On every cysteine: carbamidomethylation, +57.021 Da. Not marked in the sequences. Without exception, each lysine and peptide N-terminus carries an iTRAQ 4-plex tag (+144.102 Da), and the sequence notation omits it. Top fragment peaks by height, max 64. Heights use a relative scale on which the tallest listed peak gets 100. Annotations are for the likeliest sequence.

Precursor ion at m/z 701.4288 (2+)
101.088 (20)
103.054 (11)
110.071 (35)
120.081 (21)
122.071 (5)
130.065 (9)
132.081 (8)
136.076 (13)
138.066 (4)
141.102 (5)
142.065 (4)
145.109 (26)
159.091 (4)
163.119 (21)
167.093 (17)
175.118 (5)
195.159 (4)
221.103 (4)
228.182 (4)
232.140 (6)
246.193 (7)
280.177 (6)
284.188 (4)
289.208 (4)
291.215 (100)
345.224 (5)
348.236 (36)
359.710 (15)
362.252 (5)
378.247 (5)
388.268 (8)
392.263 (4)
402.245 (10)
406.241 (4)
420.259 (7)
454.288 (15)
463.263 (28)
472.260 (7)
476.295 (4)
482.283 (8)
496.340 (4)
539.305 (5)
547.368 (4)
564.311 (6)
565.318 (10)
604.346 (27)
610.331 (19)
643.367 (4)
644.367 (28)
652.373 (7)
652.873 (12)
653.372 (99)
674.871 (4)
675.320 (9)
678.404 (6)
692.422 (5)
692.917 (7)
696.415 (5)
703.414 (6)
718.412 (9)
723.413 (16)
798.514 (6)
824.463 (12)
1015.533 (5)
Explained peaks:
tag ion	145.11
imm. W	159.09
y1	291.22
y2-18	402.25
y2	420.26
b3-17	496.34
y4	604.35
parent-18^2+	692.42
parent-17^2+	692.92
y5	703.41
b5	798.51
Top candidate: RLVWVPSEK [high, 95%]
Modifications: only the fixed ones
Molecular formula: C60[13C]6H108N16[15N]2O15
Calculated monoisotopic mass: 1400.8384 Da
Mass error: +3.3 ppm
Intensity explained: 25%
Backbone bonds with an ion: 4 of 8
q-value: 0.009
Protein: Myosin-11 (MYH11, P35749)
Position in protein: 34-42
Order not shown by the fragments: R1-W4, P6-S7

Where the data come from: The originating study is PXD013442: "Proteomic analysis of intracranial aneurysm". Material from Homo sapiens was analysed. Conditions of this sample: material: brain vessel tissue; groups in itraq mix: control and three intracranial aneurysm subgroups (pooled). The protease here was trypsin. Fragment spectra were generated by HCD and measured on LTQ Orbitrap.